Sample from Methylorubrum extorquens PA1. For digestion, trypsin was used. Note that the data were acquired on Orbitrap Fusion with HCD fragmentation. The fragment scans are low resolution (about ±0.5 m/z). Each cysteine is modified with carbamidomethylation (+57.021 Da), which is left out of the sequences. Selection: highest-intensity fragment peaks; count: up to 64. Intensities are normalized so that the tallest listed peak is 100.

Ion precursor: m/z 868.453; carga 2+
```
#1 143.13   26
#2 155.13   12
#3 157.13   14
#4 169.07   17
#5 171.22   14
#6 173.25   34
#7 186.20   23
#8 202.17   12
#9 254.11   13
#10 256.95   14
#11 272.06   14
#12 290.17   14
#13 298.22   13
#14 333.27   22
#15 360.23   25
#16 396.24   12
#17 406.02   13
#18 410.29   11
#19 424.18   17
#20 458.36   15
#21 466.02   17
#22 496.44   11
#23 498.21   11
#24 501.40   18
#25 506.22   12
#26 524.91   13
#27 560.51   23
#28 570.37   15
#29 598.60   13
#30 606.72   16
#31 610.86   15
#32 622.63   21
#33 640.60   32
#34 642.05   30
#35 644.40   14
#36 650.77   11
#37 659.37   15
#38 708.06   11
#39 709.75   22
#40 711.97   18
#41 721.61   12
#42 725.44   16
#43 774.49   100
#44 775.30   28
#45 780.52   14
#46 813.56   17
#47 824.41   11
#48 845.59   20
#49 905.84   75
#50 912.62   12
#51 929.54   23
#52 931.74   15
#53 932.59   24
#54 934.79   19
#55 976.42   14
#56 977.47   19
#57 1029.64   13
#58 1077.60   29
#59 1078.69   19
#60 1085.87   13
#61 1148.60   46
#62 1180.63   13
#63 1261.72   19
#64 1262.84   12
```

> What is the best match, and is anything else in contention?
NAAFALATAMPFGLNAR
Certainty: very strong

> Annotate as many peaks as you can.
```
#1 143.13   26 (n/a)
#2 155.13   12 (n/a)
#3 157.13   14 (y1-H2O)
#4 169.07   17 (b2-NH3)
#5 171.22   14 (n/a)
#6 173.25   34 (n/a)
#7 186.20   23 (b2)
#8 202.17   12 (n/a)
#9 254.11   13 (n/a)
#10 256.95   14 (n/a)
#11 272.06   14 (n/a)
#12 290.17   14 (n/a)
#13 298.22   13 (n/a)
#14 333.27   22 (n/a)
#15 360.23   25 (y3)
#16 396.24   12 (n/a)
#17 406.02   13 (n/a)
#18 410.29   11 (n/a)
#19 424.18   17 (n/a)
#20 458.36   15 (n/a)
#21 466.02   17 (n/a)
#22 496.44   11 (n/a)
#23 498.21   11 (n/a)
#24 501.40   18 (n/a)
#25 506.22   12 (n/a)
#26 524.91   13 (n/a)
#27 560.51   23 (n/a)
#28 570.37   15 (b6-H2O)
#29 598.60   13 (n/a)
#30 606.72   16 (n/a)
#31 610.86   15 (n/a)
#32 622.63   21 (n/a)
#33 640.60   32 (n/a)
#34 642.05   30 (n/a)
#35 644.40   14 (n/a)
#36 650.77   11 (n/a)
#37 659.37   15 (b7)
#38 708.06   11 (n/a)
#39 709.75   22 (n/a)
#40 711.97   18 (n/a)
#41 721.61   12 (n/a)
#42 725.44   16 (n/a)
#43 774.49   100 (y7)
#44 775.30   28 (y7 13C)
#45 780.52   14 (n/a)
#46 813.56   17 (b9-H2O)
#47 824.41   11 (n/a)
#48 845.59   20 (n/a)
#49 905.84   75 (n/a)
#50 912.62   12 (n/a)
#51 929.54   23 (n/a)
#52 931.74   15 (n/a)
#53 932.59   24 (n/a)
#54 934.79   19 (n/a)
#55 976.42   14 (y9)
#56 977.47   19 (n/a)
#57 1029.64   13 (n/a)
#58 1077.60   29 (y10)
#59 1078.69   19 (y10 13C)
#60 1085.87   13 (n/a)
#61 1148.60   46 (y11)
#62 1180.63   13 (n/a)
#63 1261.72   19 (y12)
#64 1262.84   12 (y12 13C)
```

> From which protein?
TRAP transporter substrate-binding protein (KEC54_14330, A0AAX3W8Q1), residues 115 to 131; it is shared, with other genes numbering 2.

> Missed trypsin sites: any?
Missed sites: 0.